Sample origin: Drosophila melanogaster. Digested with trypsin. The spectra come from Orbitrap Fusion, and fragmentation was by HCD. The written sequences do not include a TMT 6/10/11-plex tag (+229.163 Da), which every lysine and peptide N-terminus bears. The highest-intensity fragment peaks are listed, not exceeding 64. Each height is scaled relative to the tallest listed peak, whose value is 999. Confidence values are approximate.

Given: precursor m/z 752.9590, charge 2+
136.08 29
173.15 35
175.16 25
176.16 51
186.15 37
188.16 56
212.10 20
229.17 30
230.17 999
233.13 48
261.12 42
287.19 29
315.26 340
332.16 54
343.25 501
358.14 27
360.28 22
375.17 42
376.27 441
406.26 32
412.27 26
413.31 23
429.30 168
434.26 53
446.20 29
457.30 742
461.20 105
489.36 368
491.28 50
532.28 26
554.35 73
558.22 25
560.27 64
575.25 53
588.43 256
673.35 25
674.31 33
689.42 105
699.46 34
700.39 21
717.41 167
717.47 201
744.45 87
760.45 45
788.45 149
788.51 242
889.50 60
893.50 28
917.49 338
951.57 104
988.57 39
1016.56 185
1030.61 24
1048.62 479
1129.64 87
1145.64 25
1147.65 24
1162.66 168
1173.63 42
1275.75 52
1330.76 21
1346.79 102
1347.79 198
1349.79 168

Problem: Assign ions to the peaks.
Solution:
376.27,y1
489.36,y2
588.43,y3
717.47,y4
788.51,y5
951.57,y6
1048.62,y7
1162.66,y8
343.25,b1
457.30,b2
554.35,b3
717.41,b4
788.45,b5
917.49,b6
1016.56,b7
1129.64,b8
699.46,y4-H2O
1030.61,y7-H2O
1145.64,y8-NH3
700.39,b4-NH3
315.26,a1
429.30,a2
689.42,a4
760.45,a5
889.50,a6
988.57,a7
744.45,prec-NH3++
212.10,internal NP
233.13,internal PY-CO
261.12,internal PY
332.16,internal PYA
375.17,internal NPY
446.20,internal NPYA
461.20,internal PYAE
560.27,internal PYAEV
673.35,internal PYAEVL
136.08,immonium Y
230.17,whole tag

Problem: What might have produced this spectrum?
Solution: LNPYAEVLK (99%)

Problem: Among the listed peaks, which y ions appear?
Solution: y1, y2, y3, y4, y5, y6, y7 and y8.